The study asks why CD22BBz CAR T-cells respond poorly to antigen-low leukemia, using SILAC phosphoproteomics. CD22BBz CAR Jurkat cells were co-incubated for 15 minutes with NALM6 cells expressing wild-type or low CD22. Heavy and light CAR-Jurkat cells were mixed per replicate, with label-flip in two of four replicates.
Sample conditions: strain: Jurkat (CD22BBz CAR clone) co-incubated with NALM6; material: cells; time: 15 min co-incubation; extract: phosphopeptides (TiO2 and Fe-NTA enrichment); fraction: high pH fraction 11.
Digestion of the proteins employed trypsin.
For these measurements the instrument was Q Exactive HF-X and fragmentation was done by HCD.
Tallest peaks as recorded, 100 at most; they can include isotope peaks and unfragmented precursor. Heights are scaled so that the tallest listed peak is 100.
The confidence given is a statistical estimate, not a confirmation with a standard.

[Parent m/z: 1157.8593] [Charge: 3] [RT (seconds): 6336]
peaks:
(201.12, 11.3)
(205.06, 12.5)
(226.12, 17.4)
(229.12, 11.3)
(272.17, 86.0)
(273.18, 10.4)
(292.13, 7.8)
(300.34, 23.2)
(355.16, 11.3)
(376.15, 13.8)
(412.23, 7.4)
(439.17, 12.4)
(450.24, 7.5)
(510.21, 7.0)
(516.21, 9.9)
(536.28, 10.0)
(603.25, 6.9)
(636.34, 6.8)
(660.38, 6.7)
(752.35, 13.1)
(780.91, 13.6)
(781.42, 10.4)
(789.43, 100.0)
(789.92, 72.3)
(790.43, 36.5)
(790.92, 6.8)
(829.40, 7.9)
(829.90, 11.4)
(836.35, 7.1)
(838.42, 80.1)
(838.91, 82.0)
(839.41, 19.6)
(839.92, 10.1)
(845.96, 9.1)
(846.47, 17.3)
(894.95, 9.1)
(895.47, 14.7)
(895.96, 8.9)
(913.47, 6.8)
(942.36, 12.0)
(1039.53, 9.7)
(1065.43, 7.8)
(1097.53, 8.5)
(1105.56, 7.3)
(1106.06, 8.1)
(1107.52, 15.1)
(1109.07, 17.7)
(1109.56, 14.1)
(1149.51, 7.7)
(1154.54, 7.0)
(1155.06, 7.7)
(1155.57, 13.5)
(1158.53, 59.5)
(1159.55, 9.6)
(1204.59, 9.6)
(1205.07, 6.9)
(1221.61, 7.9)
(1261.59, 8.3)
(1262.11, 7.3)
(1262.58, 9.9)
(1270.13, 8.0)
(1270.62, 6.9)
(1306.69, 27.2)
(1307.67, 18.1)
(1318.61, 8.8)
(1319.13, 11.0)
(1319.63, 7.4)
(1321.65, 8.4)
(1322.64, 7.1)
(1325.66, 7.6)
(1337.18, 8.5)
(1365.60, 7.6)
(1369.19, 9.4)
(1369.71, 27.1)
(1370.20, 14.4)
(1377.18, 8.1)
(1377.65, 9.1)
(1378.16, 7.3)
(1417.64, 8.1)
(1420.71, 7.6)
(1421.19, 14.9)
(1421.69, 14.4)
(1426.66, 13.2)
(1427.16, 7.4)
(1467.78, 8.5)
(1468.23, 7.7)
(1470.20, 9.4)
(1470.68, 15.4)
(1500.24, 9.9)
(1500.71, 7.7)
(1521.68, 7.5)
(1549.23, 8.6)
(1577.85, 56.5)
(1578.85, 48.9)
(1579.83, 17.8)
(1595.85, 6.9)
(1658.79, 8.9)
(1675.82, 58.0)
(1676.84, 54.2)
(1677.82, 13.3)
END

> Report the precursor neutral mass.
3470.556 Da; that is (m/z − 1.00728) times 3.

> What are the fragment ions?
[(272.17, "y2 +PR"), (439.17, "y3 +S[Phospho]"), (510.21, "y4 +A"), (752.35, "y6 +NK"), (1107.52, "y9 +NQI"), (1321.65, "y11 +TL"), (1675.82, "y14 +PQE"), (838.42, "y14^2"), (894.95, "y15^2 +I"), (1154.54, "y19^2"), (1261.59, "y21^2 +DV"), (1318.61, "y22^2 +N"), (229.12, "b2 +VE"), (376.15, "b3 +M[Oxidation]"), (836.35, "b8"), (1065.43, "b10 +ND"), (412.23, "y4-H3PO4"), (1577.85, "y14-H3PO4"), (1658.79, "y14-NH3"), (789.43, "y14-H3PO4^2"), (829.40, "y14-H2O^2"), (829.90, "y14-NH3^2"), (845.96, "y15-H3PO4^2"), (1105.56, "y19-H3PO4^2"), (1377.18, "y24-H3PO4^2"), (1417.64, "y24-NH3^2"), (1420.71, "y25-H3PO4^2"), (516.21, "b5-H2O"), (603.25, "b6-H2O"), (201.12, "a2"), (205.06, "M[Oxidation]G internal"), (226.12, "PQ internal"), (355.16, "PQE internal"), (273.18, "y2 13C"), (789.92, "y14-H3PO4^2 13C"), (790.43, "y14-H3PO4^2 13C2"), (790.92, "y14-H3PO4^2 13C3"), (838.91, "y14^2 13C"), (839.41, "y14^2 13C2"), (839.92, "y14^2 13C3"), (846.47, "y15-H3PO4^2 13C"), (1106.06, "y19-H3PO4^2 13C"), (1155.06, "y19^2 13C"), (1319.13, "y22^2 13C"), (1319.63, "y22^2 13C2"), (1578.85, "y14-H3PO4 13C"), (1676.84, "y14 13C")]

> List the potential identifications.
1) VEM[Oxidation]GTSSQNDVDMSWIPQETLNQINKAS[Phospho]PR (confidence 99%)